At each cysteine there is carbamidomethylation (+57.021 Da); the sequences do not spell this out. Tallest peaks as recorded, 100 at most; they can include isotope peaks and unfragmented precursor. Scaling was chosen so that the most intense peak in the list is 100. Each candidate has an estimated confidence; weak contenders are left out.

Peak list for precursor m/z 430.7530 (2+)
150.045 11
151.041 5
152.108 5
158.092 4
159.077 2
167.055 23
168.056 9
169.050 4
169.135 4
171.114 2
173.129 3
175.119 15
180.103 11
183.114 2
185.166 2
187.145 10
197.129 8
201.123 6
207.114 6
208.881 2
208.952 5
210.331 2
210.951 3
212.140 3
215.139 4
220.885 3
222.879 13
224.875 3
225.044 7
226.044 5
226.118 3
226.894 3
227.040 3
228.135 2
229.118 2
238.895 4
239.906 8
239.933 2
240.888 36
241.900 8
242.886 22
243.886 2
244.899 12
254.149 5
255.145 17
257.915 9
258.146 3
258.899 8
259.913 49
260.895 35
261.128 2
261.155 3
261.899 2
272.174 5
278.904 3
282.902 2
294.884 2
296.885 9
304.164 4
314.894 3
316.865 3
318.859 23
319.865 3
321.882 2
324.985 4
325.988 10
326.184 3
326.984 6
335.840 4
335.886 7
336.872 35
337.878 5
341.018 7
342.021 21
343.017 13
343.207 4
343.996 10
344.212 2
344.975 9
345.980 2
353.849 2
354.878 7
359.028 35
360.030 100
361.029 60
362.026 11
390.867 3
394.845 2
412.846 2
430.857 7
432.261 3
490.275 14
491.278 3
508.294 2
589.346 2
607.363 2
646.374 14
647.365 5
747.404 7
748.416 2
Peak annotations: y1 at 175.119 | y2 at 272.174 | y3 at 343.207 | y4 at 490.275 | y6 at 646.374 | y7 at 747.404 | b2 at 215.139 | b6 at 589.346 | y1-NH3 at 158.092 | y2-NH3 at 255.145 | y3-NH3 at 326.184 | b2-H2O at 197.129 | b3-H2O at 254.149 | a2 at 187.145 | y3 M+1 at 344.212 | y4 M+1 at 491.278
Sequences that fit:
  LTGVFAPR [0.85]
Modifications: none | Elemental formula: C40H65N11O10 | Calculated mass: 859.4916 Da | Error: -0.2 ppm | Bonds covered: 6 of 7

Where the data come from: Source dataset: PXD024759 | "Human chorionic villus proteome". Sample organism: Homo sapiens. The sample: material: chorionic villus. The protease here was trypsin. MS used: Q Exactive.